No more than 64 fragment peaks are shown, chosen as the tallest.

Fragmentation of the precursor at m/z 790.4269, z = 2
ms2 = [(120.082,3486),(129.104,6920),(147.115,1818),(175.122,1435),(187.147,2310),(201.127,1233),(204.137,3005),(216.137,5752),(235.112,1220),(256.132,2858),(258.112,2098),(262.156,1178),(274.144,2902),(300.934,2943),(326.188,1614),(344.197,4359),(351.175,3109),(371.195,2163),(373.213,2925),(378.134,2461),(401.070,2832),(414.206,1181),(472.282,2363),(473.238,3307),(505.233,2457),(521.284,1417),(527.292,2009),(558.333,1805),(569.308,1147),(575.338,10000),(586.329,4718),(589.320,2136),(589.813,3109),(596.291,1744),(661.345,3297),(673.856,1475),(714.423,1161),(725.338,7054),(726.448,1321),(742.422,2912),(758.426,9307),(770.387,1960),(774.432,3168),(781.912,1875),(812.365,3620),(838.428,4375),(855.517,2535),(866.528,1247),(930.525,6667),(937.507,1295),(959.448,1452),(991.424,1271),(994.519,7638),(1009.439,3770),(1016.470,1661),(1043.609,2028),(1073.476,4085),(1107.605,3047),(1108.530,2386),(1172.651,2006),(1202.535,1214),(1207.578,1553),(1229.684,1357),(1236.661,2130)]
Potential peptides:
1. SKQEIGVIGM[Oxidation]AVM[Oxidation]GK (confidence 99%)
PTMs: oxidation on M10 and oxidation on M13
Chemical formula: C66H118N18O22S2
Theoretical neutral mass: 1578.8110 Da
Error: +17.9 ppm
Matched intensity: 55%
Bonds covered: 11 of 14
Precursor neutral mass: 1578.839 Da
Order not shown by the fragments: S1-K2, G9-M10, A11-V12
Peak annotations: 129.104 (y1-H2O) | 147.115 (y1) | 204.137 (y2) | 216.137 (b2) | 326.188 (b3-H2O) | 344.197 (b3) | 351.175 (y3) | 371.195 (int(QEI)) | 473.238 (b4) | 521.284 (y5) | 558.333 (a5) | 569.308 (b5-NH3) | 586.329 (b5) | 661.345 (y7-CH4SO) | 673.856 (y13-H2O++) | 714.423 (a7) | 725.338 (y7) | 742.422 (b7) | 758.426 (precursor-CH4SO++) | 774.432 (y8-CH4SO) | 781.912 (precursor-NH3++) | 838.428 (y8) | 930.525 (y10-CH4SO) | 937.507 (y9) | 994.519 (y10) | 1043.609 (y11-CH4SO) | 1107.605 (y11) | 1172.651 (y12-CH4SO) | 1229.684 (b12) | 1236.661 (y12)

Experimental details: Conditions of this sample: material: bacterial cells; medium: meat simulation medium; time: exponential growth phase. The proteins were cleaved with trypsin. Fragmentation: HCD; instrument: Q Exactive HF-X.